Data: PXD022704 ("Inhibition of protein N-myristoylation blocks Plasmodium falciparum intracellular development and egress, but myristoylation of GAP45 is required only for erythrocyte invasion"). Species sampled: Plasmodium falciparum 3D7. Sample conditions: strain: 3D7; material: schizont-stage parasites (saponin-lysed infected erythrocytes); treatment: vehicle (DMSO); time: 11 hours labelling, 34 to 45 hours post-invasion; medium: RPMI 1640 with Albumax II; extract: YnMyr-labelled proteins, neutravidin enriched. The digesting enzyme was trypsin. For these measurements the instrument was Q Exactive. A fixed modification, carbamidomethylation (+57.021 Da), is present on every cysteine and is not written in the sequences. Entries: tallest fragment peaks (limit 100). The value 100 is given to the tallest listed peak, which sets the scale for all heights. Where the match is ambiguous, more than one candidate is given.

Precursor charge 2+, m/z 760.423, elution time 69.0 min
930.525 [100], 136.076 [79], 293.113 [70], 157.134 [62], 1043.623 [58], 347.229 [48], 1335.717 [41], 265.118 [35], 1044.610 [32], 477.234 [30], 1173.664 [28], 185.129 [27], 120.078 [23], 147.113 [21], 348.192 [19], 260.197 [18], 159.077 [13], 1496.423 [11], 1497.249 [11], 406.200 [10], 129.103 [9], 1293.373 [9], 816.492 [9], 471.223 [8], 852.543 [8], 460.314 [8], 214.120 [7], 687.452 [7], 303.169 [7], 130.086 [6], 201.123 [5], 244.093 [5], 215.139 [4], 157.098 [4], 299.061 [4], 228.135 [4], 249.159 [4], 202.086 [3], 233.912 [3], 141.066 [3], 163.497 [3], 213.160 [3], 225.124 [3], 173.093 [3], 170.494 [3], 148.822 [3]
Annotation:
129.10: y1-H2O
130.09: y1-NH3
136.08: immonium Y
147.11: y1
157.13: a2
185.13: b2
201.12: internal IS
228.14: internal IN
244.09: internal NE
260.20: y2
265.12: internal YE-CO
293.11: internal YE
347.23: y3
348.19: b3
406.20: internal IYE
460.31: y4
471.22: internal INEN
477.23: b4
816.49: y7
930.53: y8
1043.62: y9
1335.72: y11
Putative peptide: AIYEINENLISLK (prob. 0.99)
Modified residues: none
Molecular formula: C69H114N16O22
Theoretical neutral mass: 1518.8294 Da
Cleavages seen: 9 of 12
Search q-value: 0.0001
Protein: Autophagy-related protein 23, putative (PF3D7_1126700, Q8II97)
Residues: 109-121
Stretches of unproven order: A1-I2, E7-L9